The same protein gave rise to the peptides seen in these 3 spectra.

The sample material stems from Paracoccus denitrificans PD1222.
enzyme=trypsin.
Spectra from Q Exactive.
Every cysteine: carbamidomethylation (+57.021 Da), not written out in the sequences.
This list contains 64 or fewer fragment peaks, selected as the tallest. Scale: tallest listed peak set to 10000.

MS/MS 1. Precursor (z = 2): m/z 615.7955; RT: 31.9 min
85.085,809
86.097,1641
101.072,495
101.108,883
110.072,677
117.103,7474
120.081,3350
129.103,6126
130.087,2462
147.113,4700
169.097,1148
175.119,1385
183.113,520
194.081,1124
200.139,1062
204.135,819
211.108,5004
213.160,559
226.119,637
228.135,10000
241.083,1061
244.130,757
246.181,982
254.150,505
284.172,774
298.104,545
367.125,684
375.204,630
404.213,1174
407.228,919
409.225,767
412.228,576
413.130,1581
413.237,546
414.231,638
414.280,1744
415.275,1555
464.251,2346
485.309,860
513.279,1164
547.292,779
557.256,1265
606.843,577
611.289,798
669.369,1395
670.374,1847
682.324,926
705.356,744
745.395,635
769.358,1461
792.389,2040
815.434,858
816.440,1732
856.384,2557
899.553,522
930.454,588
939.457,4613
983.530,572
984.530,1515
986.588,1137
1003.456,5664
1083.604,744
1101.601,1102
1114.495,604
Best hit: VQFSSAM(+15.99)GPYK
How sure: very high, 99%
Next best: none close
Fragment ions: 101.072 [imm(Q)], 101.108 [imm(K)], 120.081 [imm(F)], 129.103 [y1-H2O], 130.087 [y1-NH3], 147.113 [y1], 200.139 [a2], 211.108 [b2-NH3], 228.135 [b2], 375.204 [b3], 407.228 [y3], 464.251 [y4], 547.292 [y5-CH4SO], 557.256 [y10-H2O 2+], 611.289 [y5], 682.324 [y6], 705.356 [y7-CH4SO], 769.358 [y7], 792.389 [y8-CH4SO], 856.384 [y8], 939.457 [y9-CH4SO], 1003.456 [y9], 1114.495 [y10-NH3]

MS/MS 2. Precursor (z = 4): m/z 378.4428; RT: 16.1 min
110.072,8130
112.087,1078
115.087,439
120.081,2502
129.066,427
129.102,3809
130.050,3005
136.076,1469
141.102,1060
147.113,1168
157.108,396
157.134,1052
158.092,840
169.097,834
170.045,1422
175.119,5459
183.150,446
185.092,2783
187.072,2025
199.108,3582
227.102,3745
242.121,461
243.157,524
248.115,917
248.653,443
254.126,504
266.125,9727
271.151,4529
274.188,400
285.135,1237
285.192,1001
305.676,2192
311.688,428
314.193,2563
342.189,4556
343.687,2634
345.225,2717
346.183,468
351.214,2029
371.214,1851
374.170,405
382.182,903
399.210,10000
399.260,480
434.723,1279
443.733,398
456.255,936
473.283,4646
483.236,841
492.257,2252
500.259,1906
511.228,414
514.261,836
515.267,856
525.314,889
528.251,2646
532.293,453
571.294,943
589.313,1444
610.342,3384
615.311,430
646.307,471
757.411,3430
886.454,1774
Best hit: RNAGEPEFHQAVR
How sure: very high, 99%
Next best: none close
Fragment ions: 110.072 [imm(H)], 112.087 [imm(R-NH3)], 120.081 [imm(F)], 129.066 [internal AG], 157.108 [y1-H2O], 158.092 [y1-NH3], 175.119 [y1], 187.072 [internal GE], 199.108 [internal EP-CO], 227.102 [internal EP], 243.157 [a2], 254.126 [b2-NH3], 266.125 [internal HQ], 271.151 [b2], 274.188 [y2], 285.135 [internal FH], 305.676 [y5 2+], 314.193 [a3], 342.189 [b3], 345.225 [y3], 371.214 [a4], 374.170 [internal PEF], 382.182 [b4-NH3], 399.210 [b4], 434.723 [y7-H2O 2+], 443.733 [y7 2+], 456.255 [y4-NH3], 473.283 [y4], 492.257 [y8 2+], 500.259 [a5], 511.228 [b5-NH3], 528.251 [b5], 610.342 [y5], 757.411 [y6], 886.454 [y7]

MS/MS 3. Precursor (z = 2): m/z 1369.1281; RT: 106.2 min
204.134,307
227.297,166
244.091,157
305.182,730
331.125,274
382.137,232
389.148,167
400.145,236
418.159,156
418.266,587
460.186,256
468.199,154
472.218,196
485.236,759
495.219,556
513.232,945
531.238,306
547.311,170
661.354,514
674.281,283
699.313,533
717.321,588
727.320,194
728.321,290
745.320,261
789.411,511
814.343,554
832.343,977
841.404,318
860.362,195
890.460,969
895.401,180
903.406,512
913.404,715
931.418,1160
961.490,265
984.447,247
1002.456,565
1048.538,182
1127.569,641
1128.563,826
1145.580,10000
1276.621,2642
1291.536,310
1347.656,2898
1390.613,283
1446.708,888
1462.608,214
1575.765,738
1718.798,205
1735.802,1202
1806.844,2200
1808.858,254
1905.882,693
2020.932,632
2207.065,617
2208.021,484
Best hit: SGEGSIWDVACEVAMPSATQNELTGK
How sure: very high, 99%
Next best: none close
Fragment ions: 204.134 [y2], 244.091 [internal NE], 305.182 [y3], 331.125 [b4], 389.148 [internal CEV], 400.145 [b5-H2O], 418.159 [b5], 418.266 [y4], 460.186 [internal VACE], 472.218 [internal WDVA], 485.236 [internal QNEL], 513.232 [b6-H2O], 531.238 [b6], 547.311 [y5], 661.354 [y6], 699.313 [b7-H2O], 717.321 [b7], 789.411 [y7], 814.343 [b8-H2O], 832.343 [b8], 890.460 [y8], 895.401 [y17-NH3 2+], 913.404 [b9-H2O], 931.418 [b9], 961.490 [y9], 984.447 [b10-H2O], 1002.456 [b10], 1048.538 [y10], 1127.569 [y11-H2O], 1128.563 [y11-NH3], 1145.580 [y11], 1276.621 [y12], 1291.536 [b12], 1347.656 [y13], 1390.613 [b13], 1446.708 [y14], 1575.765 [y15], 1718.798 [y16-NH3], 1735.802 [y16], 1806.844 [y17], 1905.882 [y18], 2020.932 [y19]

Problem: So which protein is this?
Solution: Glutamate dehydrogenase (Pden_3872, A1B8U4).

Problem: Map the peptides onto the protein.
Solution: RNAGEPEFHQAVR (18-30), VQFSSAMGPYK (83-93), SGEGSIWDVACEVAMPSATQNELTGK (310-335).

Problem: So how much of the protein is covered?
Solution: 50 of its 453 residues (11%).